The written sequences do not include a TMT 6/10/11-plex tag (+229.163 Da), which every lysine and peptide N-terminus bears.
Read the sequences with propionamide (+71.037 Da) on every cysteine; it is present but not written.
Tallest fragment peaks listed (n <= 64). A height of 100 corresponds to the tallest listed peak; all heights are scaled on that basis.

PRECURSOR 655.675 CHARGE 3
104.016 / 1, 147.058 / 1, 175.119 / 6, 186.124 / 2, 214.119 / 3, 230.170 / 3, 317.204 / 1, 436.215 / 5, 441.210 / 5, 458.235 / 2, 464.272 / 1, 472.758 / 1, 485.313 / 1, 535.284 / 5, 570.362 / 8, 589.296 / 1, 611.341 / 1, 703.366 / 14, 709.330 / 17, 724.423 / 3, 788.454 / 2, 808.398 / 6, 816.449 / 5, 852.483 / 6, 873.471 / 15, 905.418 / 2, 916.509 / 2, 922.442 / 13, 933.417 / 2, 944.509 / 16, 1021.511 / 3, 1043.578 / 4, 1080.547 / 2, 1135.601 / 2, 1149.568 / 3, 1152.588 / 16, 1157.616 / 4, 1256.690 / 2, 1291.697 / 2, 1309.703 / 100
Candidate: LCEGIGAVNVCVSSSR 0.99
Modifications: only the fixed ones
Bonds covered: 10 of 15
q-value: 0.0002
Observed mass: 1964.003 Da
Assignments: 175.119 y(1) | 186.124 VN-CO internal | 214.119 VN internal | 230.170 tag ion | 436.215 y(4) | 535.284 y(5) | 703.366 b(4) | 709.330 y(6) | 788.454 a(5) | 808.398 y(7) | 816.449 b(5) | 873.471 b(6) | 905.418 y(8)-NH3 | 916.509 a(7) | 922.442 y(8) | 944.509 b(7) | 1021.511 y(9) | 1043.578 b(8) | 1149.568 y(11) | 1157.616 b(9) | 1256.690 b(10)

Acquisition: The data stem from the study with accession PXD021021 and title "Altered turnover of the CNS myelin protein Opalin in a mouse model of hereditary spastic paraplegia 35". Sample species: Mus musculus. The sample: material: brain myelin; mixed conditions: wild type and FA2H knockout at 6, 13 and 17 months. Digestion protease: trypsin. The mass spectrometer used for acquisition was LTQ Orbitrap Velos. Fragments with a clear isotope pattern were recalculated as singly charged ions.